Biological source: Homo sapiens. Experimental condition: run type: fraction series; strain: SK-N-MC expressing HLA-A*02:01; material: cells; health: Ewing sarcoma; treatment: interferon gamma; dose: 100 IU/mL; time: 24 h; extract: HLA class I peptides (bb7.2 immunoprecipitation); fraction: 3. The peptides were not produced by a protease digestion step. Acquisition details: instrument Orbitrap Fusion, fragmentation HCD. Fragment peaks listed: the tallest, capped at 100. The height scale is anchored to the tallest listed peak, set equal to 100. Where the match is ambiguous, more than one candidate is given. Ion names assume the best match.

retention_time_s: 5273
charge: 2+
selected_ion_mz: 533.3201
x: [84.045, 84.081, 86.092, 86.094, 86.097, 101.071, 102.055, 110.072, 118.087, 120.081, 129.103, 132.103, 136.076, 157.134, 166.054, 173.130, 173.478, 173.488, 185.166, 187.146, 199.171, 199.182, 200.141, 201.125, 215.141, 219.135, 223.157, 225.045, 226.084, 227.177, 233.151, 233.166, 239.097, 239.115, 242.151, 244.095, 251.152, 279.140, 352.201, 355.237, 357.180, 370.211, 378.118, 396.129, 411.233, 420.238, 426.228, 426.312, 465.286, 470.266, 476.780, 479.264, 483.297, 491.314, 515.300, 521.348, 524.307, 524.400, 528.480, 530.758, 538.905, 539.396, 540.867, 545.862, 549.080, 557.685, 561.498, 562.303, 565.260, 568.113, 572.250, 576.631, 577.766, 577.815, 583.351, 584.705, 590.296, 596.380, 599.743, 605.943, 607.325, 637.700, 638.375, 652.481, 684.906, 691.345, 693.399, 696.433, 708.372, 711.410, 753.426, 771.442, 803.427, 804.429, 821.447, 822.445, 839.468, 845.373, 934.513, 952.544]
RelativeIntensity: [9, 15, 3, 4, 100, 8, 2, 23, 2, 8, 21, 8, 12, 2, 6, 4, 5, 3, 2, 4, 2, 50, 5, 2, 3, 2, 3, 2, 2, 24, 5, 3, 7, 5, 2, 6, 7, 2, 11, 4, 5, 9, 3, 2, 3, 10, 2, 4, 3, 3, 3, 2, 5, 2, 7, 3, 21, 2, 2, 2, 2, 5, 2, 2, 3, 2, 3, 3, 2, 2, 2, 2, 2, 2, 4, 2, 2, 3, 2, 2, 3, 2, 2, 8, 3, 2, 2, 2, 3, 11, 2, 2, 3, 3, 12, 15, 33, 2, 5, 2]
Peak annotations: y1 +L (132.10), y2 +T (233.15), y3 +H (370.21), y4 +L (483.30), y4++ (242.15), y5 +I (596.38), y6 +D (711.41), y7 +Q (839.47), y7++ (420.24), y8++ +I (476.78), b2 +LI (227.18), b3 +Q (355.24), b4 +D (470.27), b5 +I (583.35), b6 +L (696.43), y2-H2O (215.14), y3-H2O (352.20), y4-H2O (465.29), y6-H2O (693.40), y7-NH3 (822.45), y7-H2O++ (411.23), a2 (199.18), internal LH-CO (223.16), internal HT (239.12), internal QD (244.10), internal LH (251.15), internal IQD (357.18), internal DILH (479.26), immonium Q-NH3 (84.05), immonium L/I (86.10), immonium Q (101.07), immonium H (110.07)
Putative peptide: LIQDILHTL
How sure: 99%
Precursor error: +2.5 ppm
Explained intensity: 59%
Protein: Unconventional myosin-XIX (MYO19, Q96H55)
Protein's organism: Homo sapiens